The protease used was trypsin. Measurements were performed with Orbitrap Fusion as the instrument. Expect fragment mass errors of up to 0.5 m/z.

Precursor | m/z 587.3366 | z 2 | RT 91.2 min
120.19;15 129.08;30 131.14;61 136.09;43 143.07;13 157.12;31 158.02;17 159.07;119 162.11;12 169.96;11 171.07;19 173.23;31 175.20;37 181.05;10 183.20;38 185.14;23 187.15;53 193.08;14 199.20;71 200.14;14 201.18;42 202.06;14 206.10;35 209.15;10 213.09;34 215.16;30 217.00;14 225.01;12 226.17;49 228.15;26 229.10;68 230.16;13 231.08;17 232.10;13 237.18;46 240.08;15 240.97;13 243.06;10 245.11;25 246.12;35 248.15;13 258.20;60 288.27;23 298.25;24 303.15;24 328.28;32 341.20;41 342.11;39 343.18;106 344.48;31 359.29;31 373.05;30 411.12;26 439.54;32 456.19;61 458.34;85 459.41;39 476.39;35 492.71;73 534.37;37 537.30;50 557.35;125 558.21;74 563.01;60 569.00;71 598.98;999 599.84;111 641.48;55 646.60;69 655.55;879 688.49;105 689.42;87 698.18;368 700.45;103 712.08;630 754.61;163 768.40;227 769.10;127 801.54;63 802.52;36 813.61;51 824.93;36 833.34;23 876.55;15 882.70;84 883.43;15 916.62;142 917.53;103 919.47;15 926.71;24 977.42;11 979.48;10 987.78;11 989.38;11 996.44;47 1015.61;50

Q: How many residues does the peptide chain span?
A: It contains 11 residues.

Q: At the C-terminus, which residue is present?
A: It is arginine (R).

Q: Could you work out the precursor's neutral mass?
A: With 1.00728 as the proton mass, (m/z − 1.00728) × 2 = 1172.659 Da.

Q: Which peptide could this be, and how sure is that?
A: SAVDLMVVLAR
Reliability: 0.99

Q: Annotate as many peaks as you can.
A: 131.14 a(2); 157.12 y(1)-H2O; 159.07 b(2); 175.20 y(1); 228.15 y(2)-H2O; 246.12 y(2); 258.20 b(3); 359.29 y(3); 458.34 y(4); 557.35 y(5); 688.49 y(6); 801.54 y(7); 802.52 y(7) M+1; 916.62 y(8); 917.53 y(8) M+1; 1015.61 y(9)

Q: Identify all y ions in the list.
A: y1, y2, y3, y4, y5, y6, y7, y8 and y9.

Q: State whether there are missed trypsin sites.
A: Missed cleavages: none.

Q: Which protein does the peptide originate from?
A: Ferredoxin-dependent glutamate synthase (MSMEG_5594, A0R3U1), residues 496 to 506.

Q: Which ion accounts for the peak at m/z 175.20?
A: The peak at m/z 175.20 is the ion y(1), which here means the last residue (R), charge 1+.